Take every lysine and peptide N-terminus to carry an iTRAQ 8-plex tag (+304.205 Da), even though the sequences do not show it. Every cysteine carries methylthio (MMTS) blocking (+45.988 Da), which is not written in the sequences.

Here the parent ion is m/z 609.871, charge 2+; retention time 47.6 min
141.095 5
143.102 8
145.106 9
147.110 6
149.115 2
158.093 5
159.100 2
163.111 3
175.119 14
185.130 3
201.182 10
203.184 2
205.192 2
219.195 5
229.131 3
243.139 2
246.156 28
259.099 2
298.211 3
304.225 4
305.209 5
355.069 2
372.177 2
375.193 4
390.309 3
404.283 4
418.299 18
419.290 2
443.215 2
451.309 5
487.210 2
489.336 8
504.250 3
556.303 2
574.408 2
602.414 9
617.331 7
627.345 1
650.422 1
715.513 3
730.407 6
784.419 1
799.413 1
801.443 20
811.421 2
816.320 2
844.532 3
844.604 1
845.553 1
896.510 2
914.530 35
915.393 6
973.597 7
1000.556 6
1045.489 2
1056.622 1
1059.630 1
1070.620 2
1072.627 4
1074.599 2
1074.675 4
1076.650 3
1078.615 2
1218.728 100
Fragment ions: 158.093 = y(1)-NH3; 175.119 = y(1); 229.131 = y(2)-NH3; 246.156 = y(2); 298.211 = internal-ALL; 372.177 = internal-LEE; 375.193 = y(3); 390.309 = a(1); 418.299 = b(1); 443.215 = internal-LEEA; 487.210 = y(4)-NH3; 489.336 = b(2); 504.250 = y(4); 602.414 = b(3); 617.331 = y(5); 715.513 = b(4); 730.407 = y(6); 784.419 = y(7)-NH3; 801.443 = y(7); 844.532 = b(5); 973.597 = b(6)
Hits:
1) IALLEEAR - 98%
Modifications: only the fixed ones; Intensity explained: 36%; Measured neutral mass: 1217.727 Da

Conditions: The material is from Homo sapiens. The sample: strain: Calu-3; material: cells. enzyme=trypsin. Tandem mass spectra were obtained on TripleTOF 5600.